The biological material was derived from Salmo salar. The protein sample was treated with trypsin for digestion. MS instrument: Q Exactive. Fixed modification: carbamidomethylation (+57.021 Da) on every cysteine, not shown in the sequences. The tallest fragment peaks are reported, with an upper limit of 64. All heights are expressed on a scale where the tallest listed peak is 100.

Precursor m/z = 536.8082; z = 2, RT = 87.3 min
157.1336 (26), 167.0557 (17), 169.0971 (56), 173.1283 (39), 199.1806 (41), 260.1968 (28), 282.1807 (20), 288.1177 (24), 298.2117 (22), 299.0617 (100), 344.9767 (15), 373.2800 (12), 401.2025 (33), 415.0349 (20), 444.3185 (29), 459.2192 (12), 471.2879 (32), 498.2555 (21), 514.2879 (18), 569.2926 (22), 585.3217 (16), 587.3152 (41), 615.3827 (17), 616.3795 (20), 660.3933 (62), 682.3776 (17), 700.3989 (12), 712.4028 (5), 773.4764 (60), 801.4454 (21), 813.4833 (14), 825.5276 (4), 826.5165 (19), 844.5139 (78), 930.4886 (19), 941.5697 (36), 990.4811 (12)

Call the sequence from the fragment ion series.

The neutral mass is 1071.602 Da for the 2+ precursor at m/z 536.8082.

y ladder, starting at 19.018 for water plus a proton, read from the C-terminus:
y2 260.1968: +241.1790 = possibly K + L/I (order not shown)
y3 373.2800: +113.0832 = L/I
y4 444.3185: +71.0385 = A
y6 660.3933: +216.0748 = possibly D + T, or E + S (order not shown)
y7 773.4764: +113.0831 = L/I
y8 844.5139: +71.0375 = A
y9 941.5697: +97.0558 = P
How far from the last y ion to MH+? 131.04 = M

That gives MPAL{216.0748}AL{241.1790}; these steps do not settle the rest. Leu and Ile weigh the same, so both are written L.

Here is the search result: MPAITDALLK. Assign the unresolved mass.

Gap 216.0748 -> TD (216.075)
Gap 241.1790 -> LK (241.179)
Whole peptide: calculated 1071.600 Da, measured 1071.602.

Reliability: 0.99
Marked peaks: 260.20 (y(2)) | 282.18 (internal PAI) | 288.12 (internal TDA) | 298.21 (internal ALL) | 373.28 (y(3)) | 401.20 (internal AITD) | 444.32 (y(4)) | 471.29 (y(9)^2) | 498.26 (internal PAITD) | 569.29 (internal PAITDA) | 660.39 (y(6)) | 773.48 (y(7)) | 844.51 (y(8)) | 941.57 (y(9))